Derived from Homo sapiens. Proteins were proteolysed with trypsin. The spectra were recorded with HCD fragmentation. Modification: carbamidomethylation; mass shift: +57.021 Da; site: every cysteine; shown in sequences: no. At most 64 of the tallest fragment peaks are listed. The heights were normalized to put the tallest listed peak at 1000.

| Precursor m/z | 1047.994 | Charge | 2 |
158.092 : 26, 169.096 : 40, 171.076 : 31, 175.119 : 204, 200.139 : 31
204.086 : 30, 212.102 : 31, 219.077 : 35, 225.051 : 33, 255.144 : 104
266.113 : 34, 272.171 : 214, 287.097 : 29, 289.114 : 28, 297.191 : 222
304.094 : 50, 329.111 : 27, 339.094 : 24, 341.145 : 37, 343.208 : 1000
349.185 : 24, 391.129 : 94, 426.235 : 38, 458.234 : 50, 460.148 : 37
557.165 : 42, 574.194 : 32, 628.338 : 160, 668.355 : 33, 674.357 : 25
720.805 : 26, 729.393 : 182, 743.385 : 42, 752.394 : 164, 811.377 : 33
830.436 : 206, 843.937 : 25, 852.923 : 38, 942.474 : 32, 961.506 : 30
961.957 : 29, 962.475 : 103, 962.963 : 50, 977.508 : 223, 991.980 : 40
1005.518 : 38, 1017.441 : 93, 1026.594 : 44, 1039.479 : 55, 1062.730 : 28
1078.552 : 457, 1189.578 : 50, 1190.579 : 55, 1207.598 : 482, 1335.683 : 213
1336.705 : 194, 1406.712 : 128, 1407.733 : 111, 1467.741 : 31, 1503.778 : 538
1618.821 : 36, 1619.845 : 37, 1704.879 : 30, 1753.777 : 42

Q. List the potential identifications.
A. GDMSSNPAKETFTTGLDAPR
ID confidence: secure, 99%

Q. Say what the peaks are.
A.
343.208 y3
1503.778 y14
1207.598 y11
1078.552 y10
977.508 y9
297.191 int PAK
272.171 y2
1335.683 y12
830.436 y8
175.119 y1
729.393 y7
752.394 y14^2
628.338 y6
1406.712 y13
255.144 y2-NH3
391.129 b4
1017.441 b10
1190.579 y11-NH3
1039.479 parent-NH3^2
458.234 y4
304.094 b3
1189.578 y11-H2O
743.385 y14-H2O^2
169.096 int PA
852.923 y16^2
426.235 int PAKE
460.148 b5-H2O
219.077 int MS
668.355 y12^2
574.194 b6-H2O
200.139 int AK
212.102 int NP
1704.879 y16
961.957 y18^2
289.114 int SSN
158.092 y1-NH3
843.937 y16-H2O^2

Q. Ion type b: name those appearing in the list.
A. b3, b4 and b10.

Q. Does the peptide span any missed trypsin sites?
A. 1 in total, after K9.